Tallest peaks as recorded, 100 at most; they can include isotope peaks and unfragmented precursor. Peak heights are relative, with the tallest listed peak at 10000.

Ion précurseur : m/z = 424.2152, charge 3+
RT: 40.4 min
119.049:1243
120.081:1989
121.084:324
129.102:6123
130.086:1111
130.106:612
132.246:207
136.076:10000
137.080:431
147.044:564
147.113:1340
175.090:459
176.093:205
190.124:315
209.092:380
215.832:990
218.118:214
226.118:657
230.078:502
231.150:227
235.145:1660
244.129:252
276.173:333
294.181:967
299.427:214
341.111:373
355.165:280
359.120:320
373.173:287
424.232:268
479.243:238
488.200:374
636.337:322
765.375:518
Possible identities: {"YVDKENDLFK": 0.85}
PTMs: none; Calculated monoisotopic mass: 1269.6241 Da; Protein's organism: Methanocaldococcus jannaschii; Measured neutral mass: 1269.624 Da; Peptide ends: one end was not made by the enzyme; Residues the ladder does not order: Y1-K4, N6-L8
Annotated peaks:
136.076: Y immonium
129.102: y(1)-H2O
120.081: F immonium
235.145: a(2)
147.113: y(1)
130.086: y(1)-NH3
294.181: y(2)
130.106: y(1)-H2O iso1
765.375: y(6)
230.078: internal-ND
137.080: Y immonium iso1
341.111: internal-END-H2O
121.084: F immonium iso1
636.337: y(5)
359.120: internal-END
373.173: internal-DKE
244.129: internal-DK

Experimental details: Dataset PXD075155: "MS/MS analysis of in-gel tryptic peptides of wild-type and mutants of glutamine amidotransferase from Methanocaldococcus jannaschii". This one is from Methanocaldococcus jannaschii. Experimental condition: material: purified recombinant glutamine amidotransferase, in-gel tryptic peptides; genotype: D110N substitution. The proteins had been digested by trypsin. Mass spectrometer used: Q Exactive HF.